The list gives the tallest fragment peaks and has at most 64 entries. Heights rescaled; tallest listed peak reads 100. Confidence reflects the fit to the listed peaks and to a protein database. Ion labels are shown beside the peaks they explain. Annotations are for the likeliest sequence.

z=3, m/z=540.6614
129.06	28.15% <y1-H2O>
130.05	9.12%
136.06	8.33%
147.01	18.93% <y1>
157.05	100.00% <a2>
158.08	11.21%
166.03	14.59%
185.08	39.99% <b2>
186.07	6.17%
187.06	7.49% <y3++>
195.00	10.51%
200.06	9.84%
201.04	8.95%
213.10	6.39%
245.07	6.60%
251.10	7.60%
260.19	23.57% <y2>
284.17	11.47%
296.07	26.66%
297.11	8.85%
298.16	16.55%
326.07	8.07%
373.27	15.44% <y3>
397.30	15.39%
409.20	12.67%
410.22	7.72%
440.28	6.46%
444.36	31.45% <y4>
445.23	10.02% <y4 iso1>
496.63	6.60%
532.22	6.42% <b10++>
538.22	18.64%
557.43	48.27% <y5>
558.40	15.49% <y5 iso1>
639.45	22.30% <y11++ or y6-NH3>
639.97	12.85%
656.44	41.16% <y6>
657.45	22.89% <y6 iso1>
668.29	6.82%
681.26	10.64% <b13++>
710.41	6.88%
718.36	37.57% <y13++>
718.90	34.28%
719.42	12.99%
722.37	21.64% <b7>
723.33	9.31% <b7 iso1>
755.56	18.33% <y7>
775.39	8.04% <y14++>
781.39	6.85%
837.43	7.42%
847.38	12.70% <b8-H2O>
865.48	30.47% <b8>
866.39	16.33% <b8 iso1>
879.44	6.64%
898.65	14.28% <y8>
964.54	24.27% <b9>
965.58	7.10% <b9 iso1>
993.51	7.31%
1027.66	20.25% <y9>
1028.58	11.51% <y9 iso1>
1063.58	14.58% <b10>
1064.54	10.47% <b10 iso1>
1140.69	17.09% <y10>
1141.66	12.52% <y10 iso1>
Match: ALTGHLEE(+14.02)VVLALLK (confidence 85%)
PTMs: methylation on E8
Theoretical neutral mass: 1618.9658 Da
Intensity explained: 68%
Bond coverage: 12 of 14
Source protein: Annexin A1 (ANXA1, P04083)
Protein's organism: Homo sapiens
Measured neutral mass: 1618.962 Da
Order not fixed by the main ion series: T3-H5

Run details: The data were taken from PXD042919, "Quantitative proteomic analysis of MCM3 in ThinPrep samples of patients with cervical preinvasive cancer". The sample material stems from Homo sapiens. Experimental condition: material: cervical cytology cells (ThinPrep liquid-based sample); method: Orbitrap Fusion, DDA. Enzymatic digestion was performed using trypsin. Fragment m/z values are accurate only to about 0.5.